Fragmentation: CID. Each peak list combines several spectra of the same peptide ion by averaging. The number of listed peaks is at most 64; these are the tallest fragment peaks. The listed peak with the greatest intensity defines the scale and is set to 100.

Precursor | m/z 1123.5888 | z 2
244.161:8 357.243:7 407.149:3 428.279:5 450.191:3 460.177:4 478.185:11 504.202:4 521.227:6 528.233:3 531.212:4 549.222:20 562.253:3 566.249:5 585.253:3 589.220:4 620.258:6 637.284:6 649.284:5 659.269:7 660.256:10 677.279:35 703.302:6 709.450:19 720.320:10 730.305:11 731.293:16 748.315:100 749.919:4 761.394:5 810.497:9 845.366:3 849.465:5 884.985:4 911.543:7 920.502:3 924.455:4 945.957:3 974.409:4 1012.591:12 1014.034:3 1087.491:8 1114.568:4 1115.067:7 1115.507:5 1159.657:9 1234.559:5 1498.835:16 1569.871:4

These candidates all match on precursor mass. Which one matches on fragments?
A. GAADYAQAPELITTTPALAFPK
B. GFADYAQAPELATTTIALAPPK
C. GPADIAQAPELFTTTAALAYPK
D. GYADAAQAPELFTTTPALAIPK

GYADAAQAPELFTTTPALAIPK, choice D.

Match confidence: firm, 99%
Ion assignments: 244.16 (y2), 357.24 (y3), 407.15 (b4), 428.28 (y4), 450.19 (a5), 460.18 (b5-H2O), 478.19 (b5), 521.23 (a6), 531.21 (b6-H2O), 549.22 (b6), 649.28 (a7), 659.27 (b7-H2O), 660.26 (b7-NH3), 677.28 (b7), 709.45 (y7), 720.32 (a8), 730.31 (b8-H2O), 731.29 (b8-NH3), 748.32 (b8), 749.92 (y14++), 810.50 (y8), 845.37 (b9), 849.47 (y16++), 884.99 (y17++), 911.54 (y9), 920.50 (y18++), 974.41 (b10), 1012.59 (y10), 1087.49 (b11), 1114.57 (parent-H2O++), 1115.07 (parent-NH3++), 1159.66 (y11), 1234.56 (b12), 1498.84 (y14), 1569.87 (y15)